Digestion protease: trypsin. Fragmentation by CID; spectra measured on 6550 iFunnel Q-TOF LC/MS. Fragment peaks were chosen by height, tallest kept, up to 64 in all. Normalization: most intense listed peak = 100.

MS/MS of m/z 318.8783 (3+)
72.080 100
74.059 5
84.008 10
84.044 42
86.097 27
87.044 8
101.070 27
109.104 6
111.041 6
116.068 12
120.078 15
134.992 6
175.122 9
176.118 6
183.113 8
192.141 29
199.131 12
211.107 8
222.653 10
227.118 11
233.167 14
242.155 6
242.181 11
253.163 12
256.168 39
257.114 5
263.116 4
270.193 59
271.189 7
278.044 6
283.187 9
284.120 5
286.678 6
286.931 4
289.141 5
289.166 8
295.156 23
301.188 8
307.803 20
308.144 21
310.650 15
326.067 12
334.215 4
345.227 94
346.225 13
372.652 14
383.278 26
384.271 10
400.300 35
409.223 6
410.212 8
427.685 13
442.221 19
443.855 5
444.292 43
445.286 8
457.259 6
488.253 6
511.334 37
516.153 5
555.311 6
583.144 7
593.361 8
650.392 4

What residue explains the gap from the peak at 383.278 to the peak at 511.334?
The interval measures 128.056 and matches glutamine (Q), residue mass 128.059.

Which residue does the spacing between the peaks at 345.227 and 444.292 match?
Delta = 99.065; match: valine (V) (residue mass 99.068).

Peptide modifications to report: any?
The answer is no.

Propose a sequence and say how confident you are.
RLLQVGIR
Confidence in the match: secure

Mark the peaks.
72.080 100 immonium V
74.059 5 n/a
84.008 10 n/a
84.044 42 immonium Q-NH3
86.097 27 immonium L/I
87.044 8 n/a
101.070 27 immonium Q
109.104 6 n/a
111.041 6 n/a
116.068 12 n/a
120.078 15 n/a
134.992 6 n/a
175.122 9 y1
176.118 6 n/a
183.113 8 n/a
192.141 29 b3^2
199.131 12 n/a
211.107 8 n/a
222.653 10 y4^2
227.118 11 n/a
233.167 14 n/a
242.155 6 n/a
242.181 11 n/a
253.163 12 b2-NH3
256.168 39 b4^2
257.114 5 n/a
263.116 4 n/a
270.193 59 b2
271.189 7 n/a
278.044 6 n/a
283.187 9 n/a
284.120 5 n/a
286.678 6 y5^2
286.931 4 n/a
289.141 5 n/a
289.166 8 n/a
295.156 23 n/a
301.188 8 n/a
307.803 20 n/a
308.144 21 n/a
310.650 15 n/a
326.067 12 n/a
334.215 4 b6^2
345.227 94 y3
346.225 13 n/a
372.652 14 n/a
383.278 26 b3
384.271 10 n/a
400.300 35 n/a
409.223 6 n/a
410.212 8 n/a
427.685 13 n/a
442.221 19 n/a
443.855 5 n/a
444.292 43 y4
445.286 8 n/a
457.259 6 n/a
488.253 6 n/a
511.334 37 b4
516.153 5 n/a
555.311 6 n/a
583.144 7 n/a
593.361 8 n/a
650.392 4 b6-NH3

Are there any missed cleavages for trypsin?
1 missed: after R1.

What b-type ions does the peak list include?
b2, b3, b4 and b6.